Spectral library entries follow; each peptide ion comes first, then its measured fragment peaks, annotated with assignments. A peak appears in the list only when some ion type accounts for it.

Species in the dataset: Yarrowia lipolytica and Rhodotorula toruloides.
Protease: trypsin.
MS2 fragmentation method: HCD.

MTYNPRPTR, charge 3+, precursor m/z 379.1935
112.086 1 R-NH3 immonium
136.074 7 Y immonium
175.118 9 y1+
205.099 5 a2+
215.084 2 b2-H2O+
233.092 4 b2+
237.122 12 int TY-CO
247.107 2 int TY-H2O
265.117 4 int TY
278.112 2 int YN
305.175 4 y5-NH3++
313.689 12 y5++
362.197 5 y6-NH3++
370.710 6 y6++
373.217 5 y3+
452.242 59 y7++
493.762 5 y8-H2O++
494.256 2 y8-NH3++
502.766 100 y8++
609.344 12 y5-NH3+
723.390 9 y6-NH3+
Confidence: high, 99%